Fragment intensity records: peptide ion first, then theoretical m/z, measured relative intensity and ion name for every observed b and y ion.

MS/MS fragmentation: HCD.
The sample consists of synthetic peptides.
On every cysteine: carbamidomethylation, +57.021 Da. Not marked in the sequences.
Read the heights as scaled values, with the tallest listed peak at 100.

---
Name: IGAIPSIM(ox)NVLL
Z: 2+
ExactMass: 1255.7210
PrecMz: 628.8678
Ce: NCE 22
mz_values: [132.10,171.11,242.15,245.19,344.25,355.23,452.29,458.30,539.32,605.33,652.40,799.44,805.45,902.50,913.48,1012.55,1125.63]
intensity_values: [14,3,42,53,1,77,4,3,4,6,9,7,1,98,16,100,20]
assignment: ["y1","b2","b3","y2","y3","b4","b5","y4","b6","y5","b7","b8","y7","y8","b9","b10","b11"]

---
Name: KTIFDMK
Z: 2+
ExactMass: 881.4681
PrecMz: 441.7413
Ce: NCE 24
mz_values: [147.11,230.15,278.15,327.17,343.23,377.69,393.18,490.30,540.25,605.33,653.33,736.37,754.38]
intensity_values: [15,4,100,1,2,1,5,1,12,55,25,10,60]
assignment: ["y1","b2","y2","y5^2+","b3","y6^2+","y3","b4","y4","b5","y5","b6","y6"]

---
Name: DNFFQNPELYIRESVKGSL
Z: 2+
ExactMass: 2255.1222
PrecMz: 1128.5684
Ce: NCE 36
mz_values: [132.10,219.13,230.08,377.15,404.25,503.32,524.21,590.35,652.27,719.39,745.91,766.32,802.94,866.97,875.49,940.50,988.58,1019.51,1071.05,1151.64,1264.73,1393.77,1490.82,1604.86]
intensity_values: [1,1,100,75,25,3,13,2,5,1,4,5,3,1,9,2,6,2,1,11,6,2,17,2]
assignment: ["y1","y2","b2","b3","y4","y5","b4","y6","b5","y7","y13^2+","b6","y14^2+","y15^2+","y8","y16^2+","y9","b17^2+","y18^2+","y10","y11","y12","y13","y14"]

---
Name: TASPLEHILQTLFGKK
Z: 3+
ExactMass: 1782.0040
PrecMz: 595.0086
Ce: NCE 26
mz_values: [147.11,173.09,260.12,332.23,411.25,425.23,467.79,479.30,481.77,524.33,592.38,592.86,596.32,657.38,693.43,713.92,736.36,762.45,805.97,821.49,841.49,934.57,962.53,1047.66,1184.71]
intensity_values: [1,27,8,1,1,1,1,4,1,1,2,3,1,4,3,5,1,54,100,4,9,4,1,1,1]
assignment: ["y1","b2","b3","y3","y7^2+","b8^2+","y8^2+","y4","b9^2+","y9^2+","y5","y10^2+","b11^2+","y11^2+","y6","y12^2+","b7","y13^2+","y14^2+","y7","y15^2+","y8","b9","y9","y10"]

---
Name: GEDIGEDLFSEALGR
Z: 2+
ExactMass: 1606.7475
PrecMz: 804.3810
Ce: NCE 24
mz_values: [175.12,187.07,232.14,302.10,345.22,415.18,416.26,472.20,545.30,597.29,601.25,632.34,653.84,711.35,716.27,779.40,829.36,892.49,976.43,1007.52,1063.46,1136.56,1192.50,1193.58,1263.54,1306.66,1376.62,1421.69]
intensity_values: [6,7,21,54,10,21,17,7,9,2,10,41,17,6,6,47,13,23,8,38,3,19,2,100,4,6,5,5]
assignment: ["y1","b2","y2","b3","y3","b4","y4","b5","y5","y11^2+","b6","y6","y12^2+","y13^2+","b7","y7","b8","y8","b9","y9","b10","y10","b11","y11","b12","y12","b13","y13"]

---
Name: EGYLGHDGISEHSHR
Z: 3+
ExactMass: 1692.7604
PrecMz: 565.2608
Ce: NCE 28
mz_values: [175.12,187.07,268.64,350.13,376.68,399.21,461.73,519.24,520.24,536.27,587.77,616.28,648.29,665.31,672.82,752.34,754.36,782.87,922.45,1037.48]
intensity_values: [10,11,16,21,12,19,10,14,4,14,30,100,4,10,41,14,13,15,5,6]
assignment: ["y1","b2","y4^2+","b3","y6^2+","y3","y8^2+","y9^2+","b5","y4","y10^2+","y11^2+","b12^2+","y5","y12^2+","y6","y13^2+","y14^2+","y8","y9"]

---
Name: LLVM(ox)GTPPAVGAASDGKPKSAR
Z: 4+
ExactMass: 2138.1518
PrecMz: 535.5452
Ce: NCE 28
mz_values: [175.12,227.18,326.24,339.52,363.20,372.23,382.21,415.23,429.74,471.26,473.26,503.61,508.78,544.30,558.34,572.81,605.31,622.34,631.35,638.34,657.86,706.39,728.40,743.45,754.91,833.95,896.49,945.51,995.56]
intensity_values: [2,8,2,1,2,5,6,9,2,3,14,26,21,19,10,100,3,23,16,3,14,17,5,3,14,2,22,1,2]
assignment: ["y1","b2","b3","y10^3+","y11^3+","y7^2+","y12^3+","y13^3+","y8^2+","y15^3+","y9^2+","y16^3+","y10^2+","y11^2+","y5","y12^2+","y19^3+","y13^2+","b6","y20^3+","y14^2+","y15^2+","b7","y7","y16^2+","y18^2+","b9","y9","b10"]

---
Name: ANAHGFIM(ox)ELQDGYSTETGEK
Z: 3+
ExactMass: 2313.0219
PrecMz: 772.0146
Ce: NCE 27
mz_values: [147.11,276.16,333.18,394.18,429.70,434.22,451.20,486.22,494.22,550.76,563.27,598.27,607.76,614.79,664.30,664.31,672.31,700.82,711.36,751.35,858.39,914.41,971.43,987.44,1029.46,1084.47,1086.46,1100.52,1214.52,1228.58,1327.60,1400.63]
intensity_values: [8,3,8,11,21,17,4,4,85,21,7,13,7,10,23,23,9,9,34,59,25,25,65,88,3,7,100,37,53,7,4,4]
assignment: ["y1","y2","y3","b4","b8^2+","y4","b5","y9^2+","b9^2+","b10^2+","y5","b6","y11^2+","b11^2+","y12^2+","y6","b12^2+","b13^2+","b7","y7","b8","y8","y9","b9","y18^2+","b20^2+","y10","b10","y11","b11","y12","b13"]

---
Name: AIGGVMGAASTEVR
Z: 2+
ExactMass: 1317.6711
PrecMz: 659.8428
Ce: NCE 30
mz_values: [175.12,185.13,242.15,274.19,299.17,398.24,403.23,461.23,504.28,529.28,591.31,657.34,662.35,733.38,790.41,921.45,1020.51,1077.54,1134.56]
intensity_values: [11,14,6,8,17,14,2,4,4,3,14,2,29,17,90,100,9,8,45]
assignment: ["y1","b2","b3","y2","b4","b5","y3","y9^2+","y4","b6","y5","b8","y6","y7","y8","y9","y10","y11","y12"]

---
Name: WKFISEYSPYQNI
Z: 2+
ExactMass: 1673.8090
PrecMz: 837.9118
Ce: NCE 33
mz_values: [132.10,246.14,315.18,374.20,462.25,634.32,721.35,1041.50,1301.62]
intensity_values: [41,66,76,34,100,82,40,96,34]
assignment: ["y1","y2","b2","y3","b3","y5","y6","b8","b10"]

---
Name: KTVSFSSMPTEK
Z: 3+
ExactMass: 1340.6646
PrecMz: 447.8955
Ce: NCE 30
mz_values: [147.11,237.63,276.16,377.20,416.25,474.26,563.32,605.30,650.35,692.33,737.38,779.36]
intensity_values: [53,26,15,18,6,100,26,7,6,18,21,7]
assignment: ["y1","y4^2+","y2","y3","b4","y4","b5","y5","b6","y6","b7","y7"]

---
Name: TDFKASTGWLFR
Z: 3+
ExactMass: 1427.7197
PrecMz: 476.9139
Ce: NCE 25
mz_values: [175.12,217.08,218.14,311.18,322.19,325.66,339.69,364.15,376.18,390.21,404.70,433.73,435.27,492.25,497.74,533.30,554.28,563.28,606.83,621.35,650.31,664.34,678.37,751.36,779.42,808.38,866.45,937.49,994.46,1065.58]
intensity_values: [8,31,10,11,52,1,2,2,1,2,1,1,100,1,4,18,1,3,61,30,5,34,30,4,6,20,10,24,8,1]
assignment: ["y1","b2","y3^2+","y4^2+","y2","b6^2+","y5^2+","b3","b7^2+","y6^2+","b8^2+","y7^2+","y3","b4","b9^2+","y9^2+","b10^2+","b5","y10^2+","y4","b6","y11^2+","y5","b7","y6","b8","y7","y8","b9","y9"]